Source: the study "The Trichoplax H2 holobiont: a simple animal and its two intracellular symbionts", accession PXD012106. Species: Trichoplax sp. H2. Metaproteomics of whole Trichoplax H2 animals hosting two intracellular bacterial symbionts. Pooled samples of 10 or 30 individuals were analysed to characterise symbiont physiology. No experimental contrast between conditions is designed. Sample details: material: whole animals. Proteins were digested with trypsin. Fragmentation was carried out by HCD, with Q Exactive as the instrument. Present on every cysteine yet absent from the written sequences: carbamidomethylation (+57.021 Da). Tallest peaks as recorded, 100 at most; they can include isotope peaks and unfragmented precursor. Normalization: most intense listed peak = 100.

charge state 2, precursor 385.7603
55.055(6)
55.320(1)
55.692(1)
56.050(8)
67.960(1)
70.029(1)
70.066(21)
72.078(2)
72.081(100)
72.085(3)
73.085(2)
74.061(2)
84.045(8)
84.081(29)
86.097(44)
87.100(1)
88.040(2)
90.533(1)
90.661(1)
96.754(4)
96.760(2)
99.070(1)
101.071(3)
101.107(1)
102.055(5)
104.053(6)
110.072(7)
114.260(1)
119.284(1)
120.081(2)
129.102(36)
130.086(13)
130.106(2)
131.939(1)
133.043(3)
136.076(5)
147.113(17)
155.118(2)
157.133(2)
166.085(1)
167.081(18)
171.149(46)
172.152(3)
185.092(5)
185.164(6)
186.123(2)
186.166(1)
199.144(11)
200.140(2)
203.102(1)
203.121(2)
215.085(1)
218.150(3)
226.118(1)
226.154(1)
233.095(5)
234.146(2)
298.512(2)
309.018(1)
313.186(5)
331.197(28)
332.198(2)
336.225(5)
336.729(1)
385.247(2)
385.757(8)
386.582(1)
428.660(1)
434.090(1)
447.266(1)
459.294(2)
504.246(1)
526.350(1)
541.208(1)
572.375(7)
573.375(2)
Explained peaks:
y1 147.113
y2 234.146
y3 331.197
y4 459.294
y5 572.375
y6 2+ 336.225
b2 199.144
y1-H2O 129.102
y1-NH3 130.086
y3-H2O 313.186
a2 171.149
precursor 2+ 385.757
PS-H2O internal 167.081
PS internal 185.092
KP internal 226.154
imm(P) 70.066
imm(V) 72.081
imm(K-NH3) 84.081
imm(L/I) 86.097
imm(K) 101.107
imm(V) iso1 73.085
imm(L/I) iso1 87.100
y1-H2O iso1 130.106
a2 iso1 172.152
y3 iso1 332.198
y6 2+ iso1 336.729
y5 iso1 573.375
Possible peptides: {"VVLKPSK": "99%"}
Matched intensity: 77%; Backbone bonds with an ion: 6 of 6; Protein match: Enoyl reductase (ER) domain-containing protein (TRIADDRAFT_38130, B3S5J1); Observed mass: 769.506 Da; Order not shown by the fragments: none